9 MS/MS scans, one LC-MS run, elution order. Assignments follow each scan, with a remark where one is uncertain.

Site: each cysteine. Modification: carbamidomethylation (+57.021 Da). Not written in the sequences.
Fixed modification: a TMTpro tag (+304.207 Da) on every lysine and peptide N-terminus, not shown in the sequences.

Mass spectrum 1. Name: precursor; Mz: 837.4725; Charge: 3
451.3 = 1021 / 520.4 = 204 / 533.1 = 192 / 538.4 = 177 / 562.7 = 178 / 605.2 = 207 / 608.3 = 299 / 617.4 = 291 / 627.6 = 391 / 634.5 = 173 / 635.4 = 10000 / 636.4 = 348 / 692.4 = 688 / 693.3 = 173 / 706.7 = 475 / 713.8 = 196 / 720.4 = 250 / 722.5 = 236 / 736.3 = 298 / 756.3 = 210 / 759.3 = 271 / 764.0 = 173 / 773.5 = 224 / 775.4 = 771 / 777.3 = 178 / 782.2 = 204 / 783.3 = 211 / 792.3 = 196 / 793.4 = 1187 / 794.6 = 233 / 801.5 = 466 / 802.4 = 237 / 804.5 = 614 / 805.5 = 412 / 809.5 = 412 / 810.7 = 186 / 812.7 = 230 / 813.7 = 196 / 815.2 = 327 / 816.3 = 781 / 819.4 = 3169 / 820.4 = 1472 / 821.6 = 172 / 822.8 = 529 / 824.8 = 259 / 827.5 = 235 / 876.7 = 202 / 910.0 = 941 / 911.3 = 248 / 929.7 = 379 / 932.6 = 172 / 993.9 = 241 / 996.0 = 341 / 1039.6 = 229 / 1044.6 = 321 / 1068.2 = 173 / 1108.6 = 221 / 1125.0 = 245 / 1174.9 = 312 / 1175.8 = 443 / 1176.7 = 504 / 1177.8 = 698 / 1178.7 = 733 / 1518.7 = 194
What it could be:
#1 QSPAAAPGGTDEKPSGK (good, 90%)
Chemical formula: C90[13C]21H183N23[15N]6O35
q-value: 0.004
Neutral mass: 2509.396 Da
Explained peaks:
m/z 451.3: y(1)
m/z 692.4: y(4)
m/z 627.6: y(6)++
m/z 876.7: y(12)++
m/z 996.0: y(15)++
m/z 1039.6: y(16)++
m/z 520.4: b(2)
m/z 617.4: b(3)
m/z 759.3: b(5)
m/z 910.0: b(13)++
m/z 693.3: y(4) M+1

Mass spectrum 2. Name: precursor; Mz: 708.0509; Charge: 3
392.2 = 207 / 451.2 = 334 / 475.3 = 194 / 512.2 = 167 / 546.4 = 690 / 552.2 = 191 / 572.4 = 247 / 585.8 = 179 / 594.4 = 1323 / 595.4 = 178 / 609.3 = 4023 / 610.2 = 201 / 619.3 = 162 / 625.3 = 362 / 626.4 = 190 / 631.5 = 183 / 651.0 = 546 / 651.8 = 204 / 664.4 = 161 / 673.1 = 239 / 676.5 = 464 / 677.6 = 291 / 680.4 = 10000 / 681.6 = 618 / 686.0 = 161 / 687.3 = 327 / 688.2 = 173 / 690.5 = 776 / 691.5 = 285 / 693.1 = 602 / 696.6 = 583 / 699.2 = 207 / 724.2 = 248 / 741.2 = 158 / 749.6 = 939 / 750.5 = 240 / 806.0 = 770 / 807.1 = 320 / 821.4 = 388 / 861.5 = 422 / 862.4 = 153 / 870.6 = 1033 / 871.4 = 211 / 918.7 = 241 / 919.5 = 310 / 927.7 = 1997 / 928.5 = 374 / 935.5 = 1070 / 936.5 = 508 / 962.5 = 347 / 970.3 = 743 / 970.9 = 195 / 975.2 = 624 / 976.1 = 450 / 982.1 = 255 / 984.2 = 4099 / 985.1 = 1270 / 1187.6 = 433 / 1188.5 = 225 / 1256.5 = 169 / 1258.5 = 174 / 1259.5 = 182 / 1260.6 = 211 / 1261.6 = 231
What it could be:
#1 AVAFQNPQTHVIENLH (firm, 99%)
Chemical formula: C89[13C]7H149N25[15N]2O27
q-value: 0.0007
Neutral mass: 2121.131 Da
Explained peaks:
m/z 625.3: y(5)
m/z 962.5: y(8)
m/z 1187.6: y(10)
m/z 594.4: y(10)++
m/z 475.3: b(2)
m/z 546.4: b(3)
m/z 821.4: b(5)
m/z 935.5: b(6)
m/z 1261.6: b(9)
m/z 749.6: b(11)++
m/z 806.0: b(12)++
m/z 870.6: b(13)++
m/z 927.7: b(14)++
m/z 984.2: b(15)++
m/z 626.4: y(5) M+1
m/z 936.5: b(6) M+1
m/z 1188.5: y(10) M+1

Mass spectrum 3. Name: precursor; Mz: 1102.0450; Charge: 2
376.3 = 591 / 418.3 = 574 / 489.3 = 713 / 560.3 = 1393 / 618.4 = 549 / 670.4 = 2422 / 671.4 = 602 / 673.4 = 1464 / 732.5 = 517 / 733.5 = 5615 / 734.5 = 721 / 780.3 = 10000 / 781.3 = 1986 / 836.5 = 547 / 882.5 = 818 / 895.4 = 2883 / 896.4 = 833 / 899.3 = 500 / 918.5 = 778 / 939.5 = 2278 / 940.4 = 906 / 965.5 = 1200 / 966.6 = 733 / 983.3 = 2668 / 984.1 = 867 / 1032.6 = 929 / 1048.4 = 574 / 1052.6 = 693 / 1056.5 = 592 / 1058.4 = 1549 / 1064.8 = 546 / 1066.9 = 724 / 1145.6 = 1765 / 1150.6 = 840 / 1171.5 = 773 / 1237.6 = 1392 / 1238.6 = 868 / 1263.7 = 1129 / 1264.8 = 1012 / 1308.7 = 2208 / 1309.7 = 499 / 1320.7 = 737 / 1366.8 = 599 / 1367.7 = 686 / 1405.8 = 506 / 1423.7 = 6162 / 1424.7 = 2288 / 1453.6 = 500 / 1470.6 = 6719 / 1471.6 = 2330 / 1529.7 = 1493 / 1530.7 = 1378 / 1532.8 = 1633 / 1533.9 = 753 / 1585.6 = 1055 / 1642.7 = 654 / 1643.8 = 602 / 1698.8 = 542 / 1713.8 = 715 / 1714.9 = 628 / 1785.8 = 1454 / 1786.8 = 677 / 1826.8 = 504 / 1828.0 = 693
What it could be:
#1 LSLDGQNIYN[Deamidated]ACCTLR (firm, 99%)
Chemical formula: C86[13C]7H152N24[15N]2O31S2
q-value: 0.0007
Neutral mass: 2202.075 Da
Explained peaks:
m/z 780.3: y(6)
m/z 895.4: y(7)
m/z 1058.4: y(8)
m/z 1171.5: y(9)
m/z 1470.6: y(12)
m/z 1585.6: y(13)
m/z 1698.8: y(14)
m/z 1785.8: y(15)
m/z 418.3: b(1)
m/z 618.4: b(3)
m/z 733.5: b(4)
m/z 918.5: b(6)
m/z 1032.6: b(7)
m/z 1145.6: b(8)
m/z 1308.7: b(9)
m/z 1423.7: b(10)
m/z 1453.6: y(12)-NH3
m/z 1405.8: b(10)-H2O
m/z 734.5: b(4) M+1
m/z 781.3: y(6) M+1
m/z 896.4: y(7) M+1
m/z 1309.7: b(9) M+1
m/z 1424.7: b(10) M+1
m/z 1471.6: y(12) M+1

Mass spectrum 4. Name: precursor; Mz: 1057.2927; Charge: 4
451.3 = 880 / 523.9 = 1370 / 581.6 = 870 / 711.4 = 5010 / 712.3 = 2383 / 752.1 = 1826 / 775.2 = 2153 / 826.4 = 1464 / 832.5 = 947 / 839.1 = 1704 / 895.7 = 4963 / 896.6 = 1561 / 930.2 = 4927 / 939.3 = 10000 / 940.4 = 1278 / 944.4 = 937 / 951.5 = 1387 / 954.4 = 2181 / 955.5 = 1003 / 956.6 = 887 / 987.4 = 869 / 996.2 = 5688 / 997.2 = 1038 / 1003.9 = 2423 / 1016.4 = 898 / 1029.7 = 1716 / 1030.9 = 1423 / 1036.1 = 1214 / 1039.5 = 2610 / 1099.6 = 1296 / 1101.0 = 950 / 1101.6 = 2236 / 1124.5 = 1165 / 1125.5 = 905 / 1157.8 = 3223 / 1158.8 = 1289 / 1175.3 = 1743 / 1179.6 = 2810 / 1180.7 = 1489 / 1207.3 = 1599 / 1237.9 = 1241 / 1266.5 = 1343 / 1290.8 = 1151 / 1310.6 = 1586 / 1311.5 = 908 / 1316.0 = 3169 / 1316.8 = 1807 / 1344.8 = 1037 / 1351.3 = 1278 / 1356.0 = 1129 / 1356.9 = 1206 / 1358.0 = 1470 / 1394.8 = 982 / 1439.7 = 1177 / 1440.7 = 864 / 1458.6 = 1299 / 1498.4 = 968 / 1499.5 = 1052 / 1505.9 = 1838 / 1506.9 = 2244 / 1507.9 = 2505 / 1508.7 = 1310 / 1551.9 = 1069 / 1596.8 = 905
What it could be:
#1 GPVQEDKGEQLSPGGLLCGVGVEGEAVQN[Deamidated]GPASHSR with an M+1 precursor (fair, 70%)
#2 something else (speculative, 30%)
Neutral mass: 4225.142 Da (M+1 peak)
Explained peaks:
m/z 711.4: y(7)
m/z 826.4: y(8)
m/z 954.4: y(9)
m/z 1124.5: y(11)
m/z 1310.6: y(13)
m/z 1439.7: y(14)
m/z 1175.3: y(24)++
m/z 775.2: b(9)++
m/z 839.1: b(10)++
m/z 895.7: b(11)++
m/z 939.3: b(12)++
m/z 1016.4: b(14)++
m/z 1157.8: b(17)++
m/z 1237.9: b(18)++
m/z 1316.0: b(20)++
m/z 1458.6: b(23)++
m/z 1351.3: b(35)+++
m/z 712.3: y(7) M+1
m/z 955.5: y(9) M+1
m/z 1125.5: y(11) M+1
m/z 1311.5: y(13) M+1
m/z 1440.7: y(14) M+1

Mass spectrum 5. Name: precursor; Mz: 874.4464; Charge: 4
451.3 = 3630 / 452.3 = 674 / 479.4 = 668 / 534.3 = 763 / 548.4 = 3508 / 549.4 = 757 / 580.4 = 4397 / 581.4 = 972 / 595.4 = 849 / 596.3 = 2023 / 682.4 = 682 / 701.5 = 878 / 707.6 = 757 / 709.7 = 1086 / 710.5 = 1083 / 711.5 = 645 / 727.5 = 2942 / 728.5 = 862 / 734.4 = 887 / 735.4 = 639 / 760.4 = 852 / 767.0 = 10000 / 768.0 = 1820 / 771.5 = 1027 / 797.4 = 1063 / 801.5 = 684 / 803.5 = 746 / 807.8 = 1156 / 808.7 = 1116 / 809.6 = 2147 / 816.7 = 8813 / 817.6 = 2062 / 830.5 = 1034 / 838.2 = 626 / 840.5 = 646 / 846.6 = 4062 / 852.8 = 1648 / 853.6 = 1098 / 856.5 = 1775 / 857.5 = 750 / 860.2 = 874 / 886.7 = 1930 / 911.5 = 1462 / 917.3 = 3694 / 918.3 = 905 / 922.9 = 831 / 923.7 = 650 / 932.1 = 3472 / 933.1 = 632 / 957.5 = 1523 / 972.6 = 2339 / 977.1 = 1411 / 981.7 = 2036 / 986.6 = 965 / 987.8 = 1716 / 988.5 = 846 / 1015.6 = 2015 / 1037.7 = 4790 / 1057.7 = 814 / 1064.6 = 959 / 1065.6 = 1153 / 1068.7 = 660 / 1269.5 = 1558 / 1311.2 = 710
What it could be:
#1 NDPEILAM[Oxidation]TNLVSAYQNNDITEFEK with an M+1 precursor (good, 90%)
Chemical formula: C140[13C]14H243N33[15N]4O52S
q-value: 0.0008
Neutral mass: 3493.756 Da (M+1 peak)
Explained peaks:
m/z 451.3: y(1)
m/z 580.4: y(2)
m/z 727.5: y(3)
m/z 856.5: y(4)
m/z 957.5: y(5)
m/z 479.4: y(5)++
m/z 707.6: y(9)++
m/z 771.5: y(10)++
m/z 932.1: y(13)++
m/z 981.7: y(14)++
m/z 1037.7: y(15)++
m/z 534.3: b(2)
m/z 760.4: b(4)
m/z 986.6: b(6)
m/z 1057.7: b(7)
m/z 767.0: b(11)++
m/z 816.7: b(12)++
m/z 860.2: b(13)++
m/z 977.1: b(15)++
m/z 886.7: b(14)-H2O++
m/z 452.3: y(1) M+1
m/z 581.4: y(2) M+1
m/z 728.5: y(3) M+1
m/z 857.5: y(4) M+1

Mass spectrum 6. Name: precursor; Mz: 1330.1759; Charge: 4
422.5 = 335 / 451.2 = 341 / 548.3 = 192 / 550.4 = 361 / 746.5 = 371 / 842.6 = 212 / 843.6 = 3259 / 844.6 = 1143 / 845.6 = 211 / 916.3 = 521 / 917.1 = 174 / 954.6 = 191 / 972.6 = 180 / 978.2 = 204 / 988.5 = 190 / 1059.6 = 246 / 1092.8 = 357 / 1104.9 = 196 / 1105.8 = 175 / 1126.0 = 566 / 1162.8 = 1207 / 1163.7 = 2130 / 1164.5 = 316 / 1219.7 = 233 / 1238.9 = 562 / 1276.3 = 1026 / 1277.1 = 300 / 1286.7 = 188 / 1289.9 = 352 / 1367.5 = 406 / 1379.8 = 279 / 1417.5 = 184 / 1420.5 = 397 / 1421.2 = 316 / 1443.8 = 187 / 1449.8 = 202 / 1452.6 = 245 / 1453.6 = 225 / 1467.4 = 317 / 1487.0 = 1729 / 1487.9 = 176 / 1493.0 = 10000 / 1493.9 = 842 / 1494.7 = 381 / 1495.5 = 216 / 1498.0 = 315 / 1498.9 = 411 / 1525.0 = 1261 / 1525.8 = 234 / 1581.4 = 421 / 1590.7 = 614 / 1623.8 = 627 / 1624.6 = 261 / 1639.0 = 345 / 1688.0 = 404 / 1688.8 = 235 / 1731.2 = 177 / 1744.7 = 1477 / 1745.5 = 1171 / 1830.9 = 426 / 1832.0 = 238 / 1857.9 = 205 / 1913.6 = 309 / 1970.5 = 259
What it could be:
#1 QDMGEEAEEEPQKVN[Deamidated]GEVSHVDIDVLPQIICCSEPPVVK (fair, 70%)
#2 something else (speculative, 30%)
Neutral mass: 5316.674 Da
Explained peaks:
m/z 451.2: y(1)
m/z 550.4: y(2)
m/z 746.5: y(4)
m/z 843.6: y(5)
m/z 422.5: y(5)++
m/z 972.6: y(6)
m/z 1059.6: y(7)
m/z 1219.7: y(8)
m/z 1379.8: y(9)
m/z 1493.0: y(10)
m/z 1830.9: y(13)
m/z 1498.0: y(24)++
m/z 548.3: b(2)
m/z 1452.6: b(10)
m/z 1162.8: b(15)++
m/z 1688.0: b(25)++
m/z 1744.7: b(26)++
m/z 1163.7: b(26)+++
m/z 1913.6: b(29)++
m/z 1276.3: b(29)+++
m/z 1970.5: b(30)++
m/z 1525.0: b(35)+++
m/z 844.6: y(5) M+1
m/z 1453.6: b(10) M+1
m/z 1493.9: y(10) M+1
m/z 1832.0: y(13) M+1

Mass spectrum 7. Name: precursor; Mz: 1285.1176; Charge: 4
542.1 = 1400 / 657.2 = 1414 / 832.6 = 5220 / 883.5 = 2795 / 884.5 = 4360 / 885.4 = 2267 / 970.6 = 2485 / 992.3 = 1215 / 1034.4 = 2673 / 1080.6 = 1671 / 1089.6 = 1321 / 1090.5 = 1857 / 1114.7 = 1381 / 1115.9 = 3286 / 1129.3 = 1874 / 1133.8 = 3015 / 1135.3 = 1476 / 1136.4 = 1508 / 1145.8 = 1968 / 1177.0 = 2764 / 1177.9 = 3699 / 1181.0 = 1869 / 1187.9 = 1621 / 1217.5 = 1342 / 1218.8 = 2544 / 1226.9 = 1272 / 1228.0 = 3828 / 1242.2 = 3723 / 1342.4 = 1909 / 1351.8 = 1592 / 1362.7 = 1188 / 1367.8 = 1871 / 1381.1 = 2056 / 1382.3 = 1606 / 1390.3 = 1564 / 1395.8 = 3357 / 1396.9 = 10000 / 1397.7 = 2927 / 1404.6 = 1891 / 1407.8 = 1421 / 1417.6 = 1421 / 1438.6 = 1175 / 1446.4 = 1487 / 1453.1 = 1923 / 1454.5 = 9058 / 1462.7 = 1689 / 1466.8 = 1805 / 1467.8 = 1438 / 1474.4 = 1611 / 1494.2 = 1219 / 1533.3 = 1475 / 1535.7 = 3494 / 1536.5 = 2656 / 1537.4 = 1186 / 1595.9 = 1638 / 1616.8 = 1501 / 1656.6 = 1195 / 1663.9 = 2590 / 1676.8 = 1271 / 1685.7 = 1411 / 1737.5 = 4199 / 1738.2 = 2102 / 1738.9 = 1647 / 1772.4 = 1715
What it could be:
#1 FSMDVPVSDLAENDEIYDPQITSPYENVPSQSFFSSEESK with an M+1 precursor (good, 85%)
#2 something else (speculative, 15%)
Chemical formula: C215[13C]14H341N47[15N]4O80S
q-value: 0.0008
Neutral mass: 5136.441 Da (M+1 peak)
Explained peaks:
m/z 883.5: y(5)
m/z 970.6: y(6)
m/z 1351.8: y(9)
m/z 1663.9: y(12)
m/z 832.6: y(12)++
m/z 1133.8: y(17)++
m/z 1396.9: y(22)++
m/z 1454.5: y(23)++
m/z 1535.7: y(24)++
m/z 884.5: b(5)
m/z 1080.6: b(7)
m/z 1395.8: b(10)
m/z 1466.8: b(11)
m/z 1595.9: b(12)
m/z 1342.4: b(21)++
m/z 1737.5: b(28)++
m/z 1462.7: y(10)-NH3
m/z 1367.8: a(10)
m/z 885.4: b(5) M+1
m/z 1467.8: b(11) M+1

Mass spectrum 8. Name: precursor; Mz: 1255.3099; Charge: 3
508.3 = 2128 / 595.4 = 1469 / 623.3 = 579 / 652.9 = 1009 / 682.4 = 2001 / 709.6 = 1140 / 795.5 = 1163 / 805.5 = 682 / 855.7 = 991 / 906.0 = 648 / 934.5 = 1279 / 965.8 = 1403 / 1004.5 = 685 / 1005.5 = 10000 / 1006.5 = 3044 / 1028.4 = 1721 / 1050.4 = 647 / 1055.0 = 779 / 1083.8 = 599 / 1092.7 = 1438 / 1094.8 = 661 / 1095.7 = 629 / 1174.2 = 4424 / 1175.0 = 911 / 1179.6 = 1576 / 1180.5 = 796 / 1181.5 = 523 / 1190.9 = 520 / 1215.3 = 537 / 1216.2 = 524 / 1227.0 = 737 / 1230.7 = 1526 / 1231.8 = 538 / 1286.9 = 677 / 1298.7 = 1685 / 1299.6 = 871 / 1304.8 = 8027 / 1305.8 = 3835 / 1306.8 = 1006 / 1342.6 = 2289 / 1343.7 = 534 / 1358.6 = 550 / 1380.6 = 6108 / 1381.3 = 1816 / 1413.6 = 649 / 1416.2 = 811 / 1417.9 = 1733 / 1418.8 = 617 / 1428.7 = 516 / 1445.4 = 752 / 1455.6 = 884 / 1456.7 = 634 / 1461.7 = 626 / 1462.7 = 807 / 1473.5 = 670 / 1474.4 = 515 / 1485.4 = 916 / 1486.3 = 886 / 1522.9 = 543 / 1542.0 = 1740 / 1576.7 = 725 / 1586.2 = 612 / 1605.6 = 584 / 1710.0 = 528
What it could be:
#1 N[Deamidated]GDNVEAPPVYDSYEVEYLPIEGLLSSGK (fair, 70%)
#2 NGDN[Deamidated]VEAPPVYDSYEVEYLPIEGLLSSGK (speculative, 20%)
Neutral mass: 3762.908 Da
Explained peaks (top candidate):
m/z 508.3: y(2)
m/z 595.4: y(3)
m/z 682.4: y(4)
m/z 795.5: y(5)
m/z 965.8: y(7)
m/z 1304.8: y(10)
m/z 652.9: y(10)++
m/z 1417.9: y(11)
m/z 709.6: y(11)++
m/z 1710.0: y(13)
m/z 855.7: y(13)++
m/z 1380.6: y(22)++
m/z 1416.2: y(23)++
m/z 805.5: b(5)
m/z 934.5: b(6)
m/z 1005.5: b(7)
m/z 1298.7: b(10)
m/z 1461.7: b(11)
m/z 1576.7: b(12)
m/z 1028.4: b(16)++
m/z 1092.7: b(17)++
m/z 1174.2: b(18)++
m/z 1230.7: b(19)++
m/z 1428.7: b(23)++
m/z 1485.4: b(24)++
m/z 1542.0: b(25)++
m/z 1286.9: y(10)-H2O
m/z 1006.5: b(7) M+1
m/z 1299.6: b(10) M+1
m/z 1305.8: y(10) M+1
m/z 1418.8: y(11) M+1

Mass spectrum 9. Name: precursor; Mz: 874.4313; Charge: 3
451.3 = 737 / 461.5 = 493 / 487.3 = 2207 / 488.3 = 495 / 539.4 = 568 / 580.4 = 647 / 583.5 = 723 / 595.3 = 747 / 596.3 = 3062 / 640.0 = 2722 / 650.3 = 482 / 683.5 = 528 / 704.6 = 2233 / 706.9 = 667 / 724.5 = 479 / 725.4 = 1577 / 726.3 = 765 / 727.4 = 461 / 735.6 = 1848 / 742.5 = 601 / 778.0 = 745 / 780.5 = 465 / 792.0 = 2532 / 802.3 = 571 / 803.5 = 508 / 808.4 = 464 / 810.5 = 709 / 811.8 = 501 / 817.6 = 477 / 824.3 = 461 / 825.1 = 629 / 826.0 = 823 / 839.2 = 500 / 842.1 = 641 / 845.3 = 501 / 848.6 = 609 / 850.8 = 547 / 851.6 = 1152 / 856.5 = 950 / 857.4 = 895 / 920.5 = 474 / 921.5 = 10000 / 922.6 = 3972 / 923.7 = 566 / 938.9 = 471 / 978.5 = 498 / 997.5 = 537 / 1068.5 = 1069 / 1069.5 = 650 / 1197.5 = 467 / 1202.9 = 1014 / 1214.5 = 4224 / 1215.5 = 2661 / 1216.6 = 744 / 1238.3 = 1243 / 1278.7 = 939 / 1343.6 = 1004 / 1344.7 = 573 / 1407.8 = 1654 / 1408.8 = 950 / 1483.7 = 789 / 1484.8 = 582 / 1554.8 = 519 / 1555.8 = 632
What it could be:
#1 YAGEPVPFIEPPESFEFYAQ (good, 90%)
Chemical formula: C120[13C]7H174N22[15N]2O36
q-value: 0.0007
Neutral mass: 2620.272 Da
Explained peaks:
m/z 1214.5: y(10)
m/z 1343.6: y(11)
m/z 539.4: b(2)
m/z 596.3: b(3)
m/z 725.4: b(4)
m/z 921.5: b(6)
m/z 1278.7: b(9)
m/z 640.0: b(9)++
m/z 1407.8: b(10)
m/z 704.6: b(10)++
m/z 1202.9: b(18)++
m/z 1238.3: b(19)++
m/z 1197.5: y(10)-NH3
m/z 1068.5: y(19)-H2O++
m/z 726.3: b(4) M+1
m/z 922.6: b(6) M+1
m/z 1215.5: y(10) M+1
m/z 1344.7: y(11) M+1
m/z 1408.8: b(10) M+1

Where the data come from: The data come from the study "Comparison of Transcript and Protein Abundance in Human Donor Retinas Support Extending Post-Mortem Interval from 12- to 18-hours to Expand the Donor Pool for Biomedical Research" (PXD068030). Sample source (organism): Homo sapiens. Sample conditions: material: retina (macular punch inferior to fovea); mixed in multiplex: post-mortem interval 12 h and 18 h, 7 donors; fraction: high pH fraction 23% acetonitrile. Proteins were digested with trypsin. These are CID spectra acquired on Orbitrap Eclipse. Expect fragment mass errors of up to 0.5 m/z.